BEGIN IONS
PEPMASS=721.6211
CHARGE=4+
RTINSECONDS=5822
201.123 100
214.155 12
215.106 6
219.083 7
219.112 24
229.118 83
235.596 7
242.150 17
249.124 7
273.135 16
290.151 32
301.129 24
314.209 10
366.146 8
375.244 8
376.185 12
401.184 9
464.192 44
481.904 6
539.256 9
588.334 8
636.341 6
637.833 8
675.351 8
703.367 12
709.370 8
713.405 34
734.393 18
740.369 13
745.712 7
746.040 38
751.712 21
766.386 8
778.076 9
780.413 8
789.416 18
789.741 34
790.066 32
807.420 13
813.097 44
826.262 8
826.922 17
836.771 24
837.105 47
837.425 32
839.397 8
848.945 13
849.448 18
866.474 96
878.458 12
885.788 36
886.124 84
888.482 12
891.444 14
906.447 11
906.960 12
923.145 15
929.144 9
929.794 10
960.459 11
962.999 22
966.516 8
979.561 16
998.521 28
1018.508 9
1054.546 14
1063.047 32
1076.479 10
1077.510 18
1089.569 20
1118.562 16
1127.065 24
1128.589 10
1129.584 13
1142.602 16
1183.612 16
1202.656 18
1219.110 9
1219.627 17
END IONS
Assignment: VEFAALQEALDHALTEKEGKDQELAK (confidence 99%)
PTMs: none; Molecular formula: C126H203N33O44; Calculated mass: 2882.4662 Da; Precursor error: -3.8 ppm; Explained intensity: 50%; Residues whose order the peaks leave open: V1-E2, E8-A9, A13-T15, E16-E18, G19-K20, Q22-K26
Ion assignments:
m/z 201.12: a(2)
m/z 229.12: b(2)
m/z 290.15: FAA internal
m/z 314.21: y(3)-17
m/z 376.19: b(3)
m/z 588.33: y(5)
m/z 637.83: y(11)^2
m/z 703.37: y(6)
m/z 751.71: y(20)^3
m/z 780.41: y(14)^2
m/z 789.42: y(21)^3
m/z 813.10: y(22)^3
m/z 836.77: y(23)^3
m/z 837.11: y(23)^3 13C
m/z 848.95: y(15)^2
m/z 849.45: y(15)^2 13C
m/z 885.79: y(24)^3
m/z 886.12: y(24)^3 13C
m/z 888.48: y(8)
m/z 906.45: y(16)^2
m/z 963.00: y(17)^2
m/z 998.52: b(18)^2
m/z 1018.51: b(19)-17^2
m/z 1054.55: b(10)-18
m/z 1063.05: y(19)^2
m/z 1118.56: y(20)-17^2
m/z 1127.07: y(20)^2
m/z 1128.59: y(10)-17
m/z 1129.58: y(10)-17 13C
m/z 1183.61: y(21)^2
m/z 1219.11: y(22)^2

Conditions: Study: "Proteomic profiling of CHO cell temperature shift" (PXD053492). Organism(s): Cricetulus griseus. Recorded for this sample: strain: CHO-K1 (monoclonal antibody producing); material: cells; medium: SFM-II; treatment: 37 °C (no shift). enzyme=trypsin. The measurements used Orbitrap Eclipse as the mass spectrometer and HCD for fragmentation.